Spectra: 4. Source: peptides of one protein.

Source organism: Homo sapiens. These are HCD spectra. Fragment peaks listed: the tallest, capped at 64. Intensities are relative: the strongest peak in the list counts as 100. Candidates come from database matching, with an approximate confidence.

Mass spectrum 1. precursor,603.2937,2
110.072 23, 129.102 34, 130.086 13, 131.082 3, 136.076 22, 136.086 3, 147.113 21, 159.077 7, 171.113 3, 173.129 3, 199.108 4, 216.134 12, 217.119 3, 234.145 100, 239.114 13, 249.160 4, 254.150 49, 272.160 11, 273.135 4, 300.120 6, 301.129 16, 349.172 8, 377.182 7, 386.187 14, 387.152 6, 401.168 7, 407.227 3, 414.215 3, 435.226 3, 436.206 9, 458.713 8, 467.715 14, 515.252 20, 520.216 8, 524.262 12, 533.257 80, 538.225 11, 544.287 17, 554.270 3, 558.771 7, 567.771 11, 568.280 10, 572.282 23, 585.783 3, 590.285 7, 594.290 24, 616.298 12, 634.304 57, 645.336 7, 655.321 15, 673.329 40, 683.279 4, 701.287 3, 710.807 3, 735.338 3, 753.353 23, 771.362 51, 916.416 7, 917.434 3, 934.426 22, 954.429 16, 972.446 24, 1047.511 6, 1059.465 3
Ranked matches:
- ASLYHTPSDSK: very strong
Peak labels:
110.072 23 immonium H, 129.102 34 y1-H2O, 130.086 13 y1-NH3, 131.082 3 a2, 136.076 22 immonium Y, 136.086 3 ?, 147.113 21 y1, 159.077 7 b2, 171.113 3 int. TP-CO, 173.129 3 ?, 199.108 4 int. TP, 216.134 12 y2-H2O, 217.119 3 y2-NH3, 234.145 100 y2, 239.114 13 int. HT, 249.160 4 ?, 254.150 49 b3-H2O, 272.160 11 b3, 273.135 4 int. YH-CO, 300.120 6 int. PSD, 301.129 16 int. YH, 349.172 8 y3, 377.182 7 y7-H2O²⁺, 386.187 14 y7²⁺, 387.152 6 int. PSDS, 401.168 7 int. TPSD, 407.227 3 a4, 414.215 3 int. LYH, 435.226 3 b4, 436.206 9 y4, 458.713 8 y8-H2O²⁺, 467.715 14 y8²⁺, 515.252 20 y5-H2O, 520.216 8 ?, 524.262 12 y9²⁺, 533.257 80 y5, 538.225 11 ?, 544.287 17 a5, 554.270 3 b5-H2O, 558.771 7 y10-H2O²⁺, 567.771 11 y10²⁺, 568.280 10 ?, 572.282 23 b5, 585.783 3 ?, 590.285 7 ?, 594.290 24 precursor-H2O²⁺, 616.298 12 y6-H2O, 634.304 57 y6, 645.336 7 a6, 655.321 15 b6-H2O, 673.329 40 b6, 683.279 4 ?, 701.287 3 ?, 710.807 3 ?, 735.338 3 ?, 753.353 23 y7-H2O, 771.362 51 y7, 916.416 7 y8-H2O, 917.434 3 ?, 934.426 22 y8, 954.429 16 b9-H2O, 972.446 24 b9, 1047.511 6 y9, 1059.465 3 b10

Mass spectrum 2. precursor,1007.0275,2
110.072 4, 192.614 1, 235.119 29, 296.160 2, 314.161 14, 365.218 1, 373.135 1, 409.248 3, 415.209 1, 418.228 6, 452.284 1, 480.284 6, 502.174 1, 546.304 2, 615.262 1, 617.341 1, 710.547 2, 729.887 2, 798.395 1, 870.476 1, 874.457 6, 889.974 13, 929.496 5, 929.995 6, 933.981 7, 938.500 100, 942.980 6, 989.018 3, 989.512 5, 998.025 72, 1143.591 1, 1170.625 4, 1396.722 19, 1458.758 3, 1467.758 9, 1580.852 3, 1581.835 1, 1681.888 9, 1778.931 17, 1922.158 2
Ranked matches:
- HPPTIAPEGSRPQGGLPSSK: very strong
Peak labels:
110.072 4 immonium H, 192.614 1 ?, 235.119 29 b2, 296.160 2 int. PPT, 314.161 14 b3-H2O, 365.218 1 ?, 373.135 1 ?, 409.248 3 int. PPTI, 415.209 1 b4-H2O, 418.228 6 y4, 452.284 1 ?, 480.284 6 int. PPTIA, 502.174 1 ?, 546.304 2 b5, 615.262 1 ?, 617.341 1 b6, 710.547 2 ?, 729.887 2 ?, 798.395 1 ?, 870.476 1 y9, 874.457 6 ?, 889.974 13 y18²⁺, 929.496 5 y19-H2O²⁺, 929.995 6 y19-NH3²⁺, 933.981 7 b19²⁺, 938.500 100 y19²⁺, 942.980 6 ?, 989.018 3 ?, 989.512 5 ?, 998.025 72 precursor-H2O²⁺, 1143.591 1 b11, 1170.625 4 y12, 1396.722 19 y14, 1458.758 3 ?, 1467.758 9 y15, 1580.852 3 y16, 1581.835 1 ?, 1681.888 9 y17, 1778.931 17 y18, 1922.158 2 ?

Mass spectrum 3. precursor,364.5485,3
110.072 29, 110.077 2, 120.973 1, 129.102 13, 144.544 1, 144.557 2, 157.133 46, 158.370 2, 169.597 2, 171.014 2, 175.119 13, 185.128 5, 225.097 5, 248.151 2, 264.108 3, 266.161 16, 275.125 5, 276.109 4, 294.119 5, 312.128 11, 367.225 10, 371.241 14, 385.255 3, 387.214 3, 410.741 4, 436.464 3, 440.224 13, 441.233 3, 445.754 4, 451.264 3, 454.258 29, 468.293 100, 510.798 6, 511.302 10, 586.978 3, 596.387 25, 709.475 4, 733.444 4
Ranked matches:
- ALSSHKPPVR: very strong
Peak labels:
110.072 29 immonium H, 110.077 2 ?, 120.973 1 ?, 129.102 13 ?, 144.544 1 ?, 144.557 2 ?, 157.133 46 a2, 158.370 2 ?, 169.597 2 ?, 171.014 2 ?, 175.119 13 y1, 185.128 5 b2, 225.097 5 int. SH, 248.151 2 ?, 264.108 3 ?, 266.161 16 int. HK, 275.125 5 ?, 276.109 4 ?, 294.119 5 int. SSH-H2O, 312.128 11 int. SSH, 367.225 10 y6²⁺, 371.241 14 y3, 385.255 3 ?, 387.214 3 ?, 410.741 4 y7²⁺, 436.464 3 ?, 440.224 13 int. SSHK, 441.233 3 ?, 445.754 4 ?, 451.264 3 y4-NH3, 454.258 29 y8²⁺, 468.293 100 y4, 510.798 6 y9²⁺, 511.302 10 ?, 586.978 3 ?, 596.387 25 y5, 709.475 4 ?, 733.444 4 y6

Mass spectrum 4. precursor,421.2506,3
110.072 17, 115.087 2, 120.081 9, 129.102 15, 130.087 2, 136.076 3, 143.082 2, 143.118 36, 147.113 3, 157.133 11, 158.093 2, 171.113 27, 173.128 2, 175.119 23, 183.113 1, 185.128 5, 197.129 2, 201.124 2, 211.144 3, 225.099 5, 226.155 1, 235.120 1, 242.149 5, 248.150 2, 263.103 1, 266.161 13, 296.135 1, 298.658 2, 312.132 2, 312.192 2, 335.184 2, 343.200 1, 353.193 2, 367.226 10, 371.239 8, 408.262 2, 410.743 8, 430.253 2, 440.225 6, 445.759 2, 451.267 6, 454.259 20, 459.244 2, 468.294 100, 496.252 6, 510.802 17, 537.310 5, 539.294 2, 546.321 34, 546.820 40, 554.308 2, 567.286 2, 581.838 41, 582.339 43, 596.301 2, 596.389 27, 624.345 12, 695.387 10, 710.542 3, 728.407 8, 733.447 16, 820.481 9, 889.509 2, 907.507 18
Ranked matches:
- VAALSSHKPPVR: very strong
Peak labels:
110.072 17 immonium H, 115.087 2 int. AA-CO, 120.081 9 ?, 129.102 15 ?, 130.087 2 ?, 136.076 3 ?, 143.082 2 int. AA, 143.118 36 a2, 147.113 3 ?, 157.133 11 int. AL-CO, 158.093 2 y1-NH3, 171.113 27 b2, 173.128 2 int. LS-CO, 175.119 23 y1, 183.113 1 int. LS-H2O, 185.128 5 int. AL, 197.129 2 int. PV, 201.124 2 int. LS, 211.144 3 ?, 225.099 5 int. SH, 226.155 1 int. KP, 235.120 1 ?, 242.149 5 b3, 248.150 2 ?, 263.103 1 ?, 266.161 13 int. HK, 296.135 1 ?, 298.658 2 ?, 312.132 2 int. SSH, 312.192 2 ?, 335.184 2 int. SHK-H2O, 343.200 1 int. AALS, 353.193 2 int. SHK, 367.226 10 y6²⁺, 371.239 8 y3, 408.262 2 ?, 410.743 8 y7²⁺, 430.253 2 ?, 440.225 6 int. SSHK, 445.759 2 ?, 451.267 6 y4-NH3, 454.259 20 y8²⁺, 459.244 2 ?, 468.294 100 y4, 496.252 6 ?, 510.802 17 y9²⁺, 537.310 5 y10-H2O²⁺, 539.294 2 ?, 546.321 34 y10²⁺, 546.820 40 y10²⁺ iso1, 554.308 2 ?, 567.286 2 ?, 581.838 41 y11²⁺, 582.339 43 y11²⁺ iso1, 596.301 2 ?, 596.389 27 y5, 624.345 12 ?, 695.387 10 ?, 710.542 3 ?, 728.407 8 ?, 733.447 16 y6, 820.481 9 y7, 889.509 2 y8-H2O, 907.507 18 y8

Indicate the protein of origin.
Probable helicase senataxin (SETX, Q7Z333).